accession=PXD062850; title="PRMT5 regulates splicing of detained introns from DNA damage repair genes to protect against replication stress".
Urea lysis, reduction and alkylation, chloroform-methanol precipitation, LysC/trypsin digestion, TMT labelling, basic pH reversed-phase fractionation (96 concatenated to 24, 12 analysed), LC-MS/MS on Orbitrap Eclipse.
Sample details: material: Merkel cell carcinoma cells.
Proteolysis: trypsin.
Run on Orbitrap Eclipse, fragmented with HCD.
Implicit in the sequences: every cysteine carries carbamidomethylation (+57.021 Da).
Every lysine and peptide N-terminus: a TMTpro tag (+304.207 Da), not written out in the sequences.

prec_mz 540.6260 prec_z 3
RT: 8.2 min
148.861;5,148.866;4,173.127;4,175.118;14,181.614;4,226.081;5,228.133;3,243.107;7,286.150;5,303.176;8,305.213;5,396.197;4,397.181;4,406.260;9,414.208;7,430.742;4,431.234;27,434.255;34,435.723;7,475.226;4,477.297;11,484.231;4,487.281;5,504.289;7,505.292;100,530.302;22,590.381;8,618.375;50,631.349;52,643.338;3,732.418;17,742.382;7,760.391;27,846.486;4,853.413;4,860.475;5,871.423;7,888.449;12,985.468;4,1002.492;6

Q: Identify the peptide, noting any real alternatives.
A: EAINQETVQQR, probability 0.99

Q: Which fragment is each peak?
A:
m/z 175.118: y1
m/z 228.133: internal IN
m/z 243.107: internal NQ
m/z 286.150: y2-NH3
m/z 303.176: y2
m/z 305.213: cleaved tag
m/z 406.260: a1
m/z 414.208: y3-NH3
m/z 431.234: y3
m/z 434.255: b1
m/z 435.723: y7-H2O 2+
m/z 477.297: a2
m/z 487.281: b2-H2O
m/z 505.292: b2
m/z 530.302: y4
m/z 590.381: a3
m/z 618.375: b3
m/z 631.349: y5
m/z 732.418: b4
m/z 742.382: y6-H2O
m/z 760.391: y6
m/z 860.475: b5
m/z 871.423: y7-NH3
m/z 888.449: y7
m/z 985.468: y8-NH3
m/z 1002.492: y8

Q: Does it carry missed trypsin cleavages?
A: The peptide contains none.

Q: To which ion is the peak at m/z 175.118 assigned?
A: The m/z 175.118 peak is y1, meaning the last residue (R), charge 1+.

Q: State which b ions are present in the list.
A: b1, b2, b3, b4 and b5.

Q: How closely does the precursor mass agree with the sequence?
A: Against the calculated m/z of 540.6273, the error is -2.3 ppm.